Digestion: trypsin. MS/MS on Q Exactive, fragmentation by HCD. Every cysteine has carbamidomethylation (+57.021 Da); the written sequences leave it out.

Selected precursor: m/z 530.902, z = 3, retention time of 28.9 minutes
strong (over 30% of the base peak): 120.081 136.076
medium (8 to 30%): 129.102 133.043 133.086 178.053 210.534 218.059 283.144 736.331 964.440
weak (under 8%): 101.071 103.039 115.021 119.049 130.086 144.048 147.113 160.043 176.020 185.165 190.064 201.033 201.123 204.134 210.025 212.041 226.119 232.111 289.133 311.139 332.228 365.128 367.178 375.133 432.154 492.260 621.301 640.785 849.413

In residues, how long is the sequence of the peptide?
Its length is 13 residues.

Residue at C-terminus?
K, that is, lysine.

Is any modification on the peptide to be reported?
No modifications to list.

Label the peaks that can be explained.
  147.113 y1
  204.134 y2
  332.228 y3
  492.260 y4
  621.301 y5
  736.331 y6
  849.413 y7
  964.440 y8
  640.785 y11++
  311.139 b2
  129.102 y1-H2O
  130.086 y1-NH3
  283.144 a2
  190.064 GC-CO internal
  218.059 GC internal
  289.133 CK internal
  365.128 FGC internal
  375.133 CVD internal
  432.154 GCVD internal
  120.081 immonium F
  133.043 immonium C(cam)
  136.076 immonium Y

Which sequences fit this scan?
YFGCVDIDECKGK
Estimated probability: 0.99

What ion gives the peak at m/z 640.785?
m/z 640.785, ion y11++, the last 11 residues (GCVDIDECKGK), charge 2+.

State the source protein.
SUEL-type lectin domain-containing protein (A0A1I8JL43), residues 3027 to 3039 (not unique: other genes encoding it, 5).